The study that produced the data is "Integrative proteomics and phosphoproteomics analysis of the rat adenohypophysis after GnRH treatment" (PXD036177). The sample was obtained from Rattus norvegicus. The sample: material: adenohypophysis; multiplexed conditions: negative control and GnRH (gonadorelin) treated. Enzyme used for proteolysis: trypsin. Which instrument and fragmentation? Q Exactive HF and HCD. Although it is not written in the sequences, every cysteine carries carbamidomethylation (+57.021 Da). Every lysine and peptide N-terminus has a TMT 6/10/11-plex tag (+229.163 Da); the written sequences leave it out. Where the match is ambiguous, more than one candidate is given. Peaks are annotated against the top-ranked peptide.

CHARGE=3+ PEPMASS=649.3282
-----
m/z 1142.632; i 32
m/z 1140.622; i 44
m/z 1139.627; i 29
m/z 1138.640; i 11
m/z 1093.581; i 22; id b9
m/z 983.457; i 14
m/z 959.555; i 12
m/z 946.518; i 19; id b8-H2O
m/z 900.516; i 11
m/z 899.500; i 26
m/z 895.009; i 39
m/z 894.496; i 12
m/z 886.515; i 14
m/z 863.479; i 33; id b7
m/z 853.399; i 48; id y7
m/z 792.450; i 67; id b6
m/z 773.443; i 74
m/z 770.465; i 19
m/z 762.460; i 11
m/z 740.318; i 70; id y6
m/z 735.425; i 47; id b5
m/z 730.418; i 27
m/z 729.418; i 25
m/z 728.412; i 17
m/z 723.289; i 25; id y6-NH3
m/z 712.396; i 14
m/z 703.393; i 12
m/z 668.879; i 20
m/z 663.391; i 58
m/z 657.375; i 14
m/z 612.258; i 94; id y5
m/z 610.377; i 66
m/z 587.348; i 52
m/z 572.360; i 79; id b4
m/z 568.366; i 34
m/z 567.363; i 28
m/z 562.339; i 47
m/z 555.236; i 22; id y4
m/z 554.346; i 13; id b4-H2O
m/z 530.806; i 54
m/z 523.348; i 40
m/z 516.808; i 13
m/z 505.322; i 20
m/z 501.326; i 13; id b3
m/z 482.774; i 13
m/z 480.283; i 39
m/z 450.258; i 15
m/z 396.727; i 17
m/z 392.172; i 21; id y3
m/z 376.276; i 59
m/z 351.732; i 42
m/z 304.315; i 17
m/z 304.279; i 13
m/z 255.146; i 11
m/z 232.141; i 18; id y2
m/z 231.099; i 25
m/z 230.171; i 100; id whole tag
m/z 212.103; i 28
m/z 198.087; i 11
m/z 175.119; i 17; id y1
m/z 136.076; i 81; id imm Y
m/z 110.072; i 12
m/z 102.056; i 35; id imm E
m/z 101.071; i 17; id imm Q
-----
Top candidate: LASAYGATELQGYCGR [high, 99%]
Modified residues: only the fixed ones
Chemical formula: C81[13C]4H133N22[15N]O27S
Theoretical neutral mass: 1944.9567 Da
Intensity explained: 41%
Cleavages seen: 12 of 15
Protein match: Galectin-3-binding protein (Lgals3bp, O70513)
Position in protein: 230-245
Protein's organism: Rattus norvegicus
Precursor neutral mass: 1944.963 Da